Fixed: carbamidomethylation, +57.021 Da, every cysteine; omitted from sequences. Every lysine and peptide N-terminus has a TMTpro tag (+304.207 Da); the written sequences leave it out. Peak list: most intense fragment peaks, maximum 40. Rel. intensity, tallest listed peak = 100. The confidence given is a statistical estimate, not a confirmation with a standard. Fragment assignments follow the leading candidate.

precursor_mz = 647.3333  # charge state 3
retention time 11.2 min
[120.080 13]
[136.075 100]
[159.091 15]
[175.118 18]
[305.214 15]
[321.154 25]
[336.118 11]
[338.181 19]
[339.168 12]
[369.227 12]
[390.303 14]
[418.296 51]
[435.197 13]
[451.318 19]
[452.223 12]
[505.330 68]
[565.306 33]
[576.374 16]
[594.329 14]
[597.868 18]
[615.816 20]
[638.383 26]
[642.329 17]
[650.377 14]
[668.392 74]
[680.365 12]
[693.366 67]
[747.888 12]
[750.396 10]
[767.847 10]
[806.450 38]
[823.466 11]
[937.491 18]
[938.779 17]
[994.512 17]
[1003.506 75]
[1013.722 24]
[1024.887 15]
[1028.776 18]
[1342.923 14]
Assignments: 175.118 y1 +R | 338.181 y2 +Y | 452.223 y3 +N | 565.306 y4 +L | 693.366 y5 +Q | 806.450 y6 +I | 937.491 y7 +M | 994.512 y8 +G | 418.296 b1 +L | 505.330 b2 +S | 668.392 b3 +Y | 1003.506 b6 +YDG | 321.154 y2-NH3 | 435.197 y3-NH3 | 650.377 b3-H2O | 390.303 a1 | 336.118 internal YDG | 136.075 imm. Y | 305.214 whole tag
Candidates, best first:
  LSYYDGMIQLNYR (confidence 99%)
Modified residues: only the fixed ones; Formula: C82[13C]7H135N19[15N]2O25S; Matched intensity: 68%; Backbone bonds with an ion: 11 of 12; Source protein: Cation-independent mannose-6-phosphate receptor (IGF2R, P11717); Organism: Homo sapiens; Stretches of unproven order: Y4-D5

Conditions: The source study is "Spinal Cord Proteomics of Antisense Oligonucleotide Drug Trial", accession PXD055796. The sample was obtained from Homo sapiens. Sample conditions: run type: fraction series; material: spinal cord tissue; extract: high-pH reversed-phase peptide fraction; fraction: 05. Proteins were digested with trypsin. Precursors were fragmented using HCD; instrument: Orbitrap Astral.